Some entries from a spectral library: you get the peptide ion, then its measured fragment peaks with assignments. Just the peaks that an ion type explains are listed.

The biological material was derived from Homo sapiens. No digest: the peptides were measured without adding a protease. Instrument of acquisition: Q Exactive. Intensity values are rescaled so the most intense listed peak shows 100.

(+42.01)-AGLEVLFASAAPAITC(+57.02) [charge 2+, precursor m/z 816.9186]
m/z: 133.043; Int: 2 <Imm-C(cam)>
m/z: 169.097; Int: 11 <AP internal>
m/z: 171.113; Int: 2 <GL internal>
m/z: 179.049; Int: 33 <y1>
m/z: 240.135; Int: 5 <AAP internal>
m/z: 256.165; Int: 10 <a3>
m/z: 262.086; Int: 4 <y2-H2O>
m/z: 280.096; Int: 60 <y2>
m/z: 282.182; Int: 14 <PAI internal>
m/z: 284.160; Int: 32 <b3>
m/z: 300.156; Int: 5 <GLE internal>
m/z: 311.170; Int: 3 <AAPA internal>
m/z: 342.204; Int: 3 <LEV internal>
m/z: 353.219; Int: 4 <APAI internal>
m/z: 383.230; Int: 8 <PAIT internal>
m/z: 393.181; Int: 6 <y3>
m/z: 399.222; Int: 2 <GLEV internal>
m/z: 413.203; Int: 74 <b4>
m/z: 484.278; Int: 3 <a5>
m/z: 494.257; Int: 2 <b5-H2O>
m/z: 512.271; Int: 100 <b5>
m/z: 543.265; Int: 4 <y5-H2O>
m/z: 561.268; Int: 53 <y5>
m/z: 625.355; Int: 69 <b6>
m/z: 632.306; Int: 13 <y6>
m/z: 772.425; Int: 31 <b7>
m/z: 790.373; Int: 2 <y8>
m/z: 843.463; Int: 15 <b8>
m/z: 912.486; Int: 3 <b9-H2O>
m/z: 983.516; Int: 3 <b10-H2O>
Estimated probability: 0.99

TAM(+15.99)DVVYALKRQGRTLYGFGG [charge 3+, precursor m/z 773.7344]
m/z: 101.071; Int: 3 <Imm-Q>
m/z: 120.081; Int: 7 <Imm-F>
m/z: 133.060; Int: 3 <y2>
m/z: 136.075; Int: 7 <Imm-Y>
m/z: 145.096; Int: 21 <a2>
m/z: 155.081; Int: 2 <b2-H2O>
m/z: 173.091; Int: 14 <b2>
m/z: 256.128; Int: 2 <b3-CH4SO>
m/z: 263.068; Int: 7 <M(+15.99)D internal>
m/z: 320.126; Int: 3 <b3>
m/z: 334.105; Int: 2 <AM(+15.99)D internal>
m/z: 362.137; Int: 4 <M(+15.99)DV internal>
m/z: 435.152; Int: 6 <b4>
m/z: 470.222; Int: 1 <b5-CH4SO>
m/z: 506.226; Int: 3 <a5>
m/z: 516.210; Int: 2 <b5-H2O>
m/z: 534.220; Int: 3 <b5>
m/z: 716.371; Int: 2 <b13-H2O²⁺>
m/z: 752.402; Int: 2 <precursor-CH4SO³⁺>
m/z: 884.982; Int: 2 <y16-NH3²⁺>
m/z: 943.021; Int: 2 <y17²⁺>
m/z: 1000.536; Int: 5 <y18²⁺>
m/z: 1042.055; Int: 3 <y19-CH4SO²⁺>
m/z: 1074.052; Int: 2 <y19²⁺>
m/z: 1211.625; Int: 2 <y11>
m/z: 1339.717; Int: 4 <y12>
m/z: 1452.798; Int: 4 <y13>
m/z: 1523.840; Int: 14 <y14>
m/z: 1686.898; Int: 54 <y15>
m/z: 1785.968; Int: 100 <y16>
m/z: 1867.999; Int: 3 <y17-NH3>
m/z: 1885.035; Int: 43 <y17>
m/z: 1983.044; Int: 7 <b17>
m/z: 2000.063; Int: 90 <y18>
m/z: 2040.055; Int: 3 <b18>
m/z: 2083.103; Int: 61 <y19-CH4SO>
m/z: 2129.075; Int: 3 <y19-H2O>
m/z: 2147.094; Int: 83 <y19>
m/z: 2187.122; Int: 3 <b19>
m/z: 2218.143; Int: 18 <y20>
m/z: 2319.177; Int: 61 <precursor>
Estimated probability: 0.99